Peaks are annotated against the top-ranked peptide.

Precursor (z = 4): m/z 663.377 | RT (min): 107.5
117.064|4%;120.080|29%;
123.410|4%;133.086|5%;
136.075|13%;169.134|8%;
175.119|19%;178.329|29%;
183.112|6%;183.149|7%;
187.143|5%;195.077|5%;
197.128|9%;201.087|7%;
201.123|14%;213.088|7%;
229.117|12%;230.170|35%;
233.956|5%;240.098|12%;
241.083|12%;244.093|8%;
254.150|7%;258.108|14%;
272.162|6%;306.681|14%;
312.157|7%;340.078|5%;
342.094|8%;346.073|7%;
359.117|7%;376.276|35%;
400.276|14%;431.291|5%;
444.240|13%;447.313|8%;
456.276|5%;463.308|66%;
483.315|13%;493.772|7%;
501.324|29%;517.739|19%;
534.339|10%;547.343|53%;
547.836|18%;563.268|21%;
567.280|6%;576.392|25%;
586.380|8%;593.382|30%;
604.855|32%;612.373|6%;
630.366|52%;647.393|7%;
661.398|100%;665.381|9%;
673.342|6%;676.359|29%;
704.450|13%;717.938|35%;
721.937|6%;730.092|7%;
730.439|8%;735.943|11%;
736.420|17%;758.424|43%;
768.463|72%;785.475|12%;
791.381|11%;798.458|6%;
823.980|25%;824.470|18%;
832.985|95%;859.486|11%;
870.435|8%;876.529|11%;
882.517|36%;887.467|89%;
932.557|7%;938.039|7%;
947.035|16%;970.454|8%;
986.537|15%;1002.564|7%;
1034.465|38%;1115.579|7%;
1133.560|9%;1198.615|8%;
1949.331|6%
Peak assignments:
y1 +R: 175.119
y4 +VLF: 534.339
y5 +M: 665.381
y6 +A: 736.420
y7²⁺ +K(tmt): 547.343
y8²⁺ +D: 604.855
y9²⁺ +L: 661.398
y10²⁺ +I: 717.938
y11²⁺ +T: 768.463
y12²⁺ +E: 832.985
y13²⁺ +V: 882.517
y14²⁺ +E: 947.035
b2 +(tmt)-GL: 400.276
b3 +T: 501.324
b4 +E: 630.366
b5 +Q: 758.424
b6 +E: 887.467
b7 +V: 986.537
b8 +E: 1115.579
y12-H2O²⁺: 823.980
y12-NH3²⁺: 824.470
y14-H2O²⁺: 938.039
y15-NH3²⁺: 1002.564
b3-H2O: 483.315
b6-NH3: 870.435
b9-H2O: 1198.615
EV-CO internal: 201.123
EV internal: 229.117
EQ-H2O internal: 240.098
EQ internal: 258.108
LDK(tmt) internal: 586.380
immonium F: 120.080
whole tag: 230.170
Best hit: (tmt)-GLTEQEVETILDK(tmt)AMVLFR (prob. 99%)
Mods: a TMT 6/10/11-plex tag on the N-terminus and a TMT 6/10/11-plex tag on K13
Formula: C113[13C]8H202N26[15N]2O35S
Calculated mass: 2649.4817 Da
Share of listed intensity explained: 59%
Bonds covered: 15 of 18
Protein: Cullin-3 (CUL3, Q13618)
Precursor neutral mass: 2649.479 Da

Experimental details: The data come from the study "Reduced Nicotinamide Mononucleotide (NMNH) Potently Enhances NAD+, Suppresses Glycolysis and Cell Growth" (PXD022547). The specimen is from Homo sapiens. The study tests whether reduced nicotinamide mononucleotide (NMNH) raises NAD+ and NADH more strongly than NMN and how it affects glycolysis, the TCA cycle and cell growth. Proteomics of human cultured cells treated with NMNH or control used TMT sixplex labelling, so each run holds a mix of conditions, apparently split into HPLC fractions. Conditions of this sample: material: cultured cells. The digesting enzyme was trypsin. Instrument and fragmentation method: Orbitrap Fusion Lumos, HCD.